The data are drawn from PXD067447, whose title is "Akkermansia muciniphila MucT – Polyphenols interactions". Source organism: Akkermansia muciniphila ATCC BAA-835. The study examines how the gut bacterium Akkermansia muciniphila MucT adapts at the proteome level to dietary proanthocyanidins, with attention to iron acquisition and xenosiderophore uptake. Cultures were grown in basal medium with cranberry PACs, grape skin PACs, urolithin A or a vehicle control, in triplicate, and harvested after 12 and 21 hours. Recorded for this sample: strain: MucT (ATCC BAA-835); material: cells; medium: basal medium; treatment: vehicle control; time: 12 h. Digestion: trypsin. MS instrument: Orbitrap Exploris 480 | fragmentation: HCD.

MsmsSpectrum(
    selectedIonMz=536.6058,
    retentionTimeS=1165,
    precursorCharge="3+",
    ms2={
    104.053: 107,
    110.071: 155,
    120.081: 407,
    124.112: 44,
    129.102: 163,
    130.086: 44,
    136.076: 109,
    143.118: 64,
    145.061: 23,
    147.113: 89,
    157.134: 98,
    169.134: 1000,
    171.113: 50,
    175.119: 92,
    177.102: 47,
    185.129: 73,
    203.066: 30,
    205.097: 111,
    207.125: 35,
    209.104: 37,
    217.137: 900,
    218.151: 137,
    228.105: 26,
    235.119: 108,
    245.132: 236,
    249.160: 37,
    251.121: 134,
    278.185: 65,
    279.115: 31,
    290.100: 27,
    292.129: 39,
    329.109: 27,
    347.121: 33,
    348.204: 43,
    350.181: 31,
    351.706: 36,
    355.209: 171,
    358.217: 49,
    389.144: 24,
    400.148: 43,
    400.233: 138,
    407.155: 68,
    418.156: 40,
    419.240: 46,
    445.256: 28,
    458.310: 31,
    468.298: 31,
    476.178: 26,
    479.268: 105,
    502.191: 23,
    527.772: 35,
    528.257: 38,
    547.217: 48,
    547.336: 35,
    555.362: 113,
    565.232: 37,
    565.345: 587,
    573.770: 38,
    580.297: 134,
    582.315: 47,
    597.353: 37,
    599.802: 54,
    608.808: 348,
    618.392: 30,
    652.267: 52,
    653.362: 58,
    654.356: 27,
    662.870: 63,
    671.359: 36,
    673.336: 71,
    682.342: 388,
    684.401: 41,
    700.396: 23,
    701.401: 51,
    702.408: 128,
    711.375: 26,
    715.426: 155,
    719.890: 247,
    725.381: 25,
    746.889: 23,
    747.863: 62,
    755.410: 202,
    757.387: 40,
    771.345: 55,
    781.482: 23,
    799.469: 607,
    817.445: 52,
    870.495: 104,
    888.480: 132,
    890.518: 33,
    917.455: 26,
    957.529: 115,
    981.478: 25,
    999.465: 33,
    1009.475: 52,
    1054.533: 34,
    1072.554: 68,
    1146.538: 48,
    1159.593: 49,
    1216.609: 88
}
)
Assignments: immonium M 104.053, immonium H 110.071, immonium F 120.081, y1-H2O 129.102, y1-NH3 130.086, int. GS 145.061, y1 147.113, int. FG-CO 177.102, int. SD 203.066, int. FG 205.097, int. PH-CO 207.125, int. HA 209.104, a2 217.137, y2 218.151, int. PH 235.119, b2 245.132, int. MF-CO 251.121, int. MF 279.115, int. SDS 290.100, int. FGS 292.129, int. GSDS 347.121, int. HPI 348.204, y6²⁺ 351.706, y3 355.209, y7²⁺ 400.233, int. FGSD 407.155, int. PIHA 419.240, int. PHPI 445.256, y4 468.298, y9²⁺ 479.268, y10-H2O²⁺ 527.772, y5 565.345, y11²⁺ 580.297, int. PHPIH 582.315, y12-H2O²⁺ 599.802, y12²⁺ 608.808, y13-H2O²⁺ 673.336, y13²⁺ 682.342, y6 702.408, y14²⁺ 747.863, y8 870.495, y9 957.529, y10 1072.554, y11 1159.593, y12 1216.609
First choice: LMFGSDSAPHPIHAK, probability 99%
Modified residues: none | Elemental formula: C72H110N20O20S | Precursor mass error: +1.8 ppm | Intensity explained: 56%
Probable second peptide in the scan: VANMFRPTHPAVIR/3 at m/z 536.97, with b2 171.113, y1 175.119, y4 458.310, y5 555.362, y8 890.518, b9 1054.533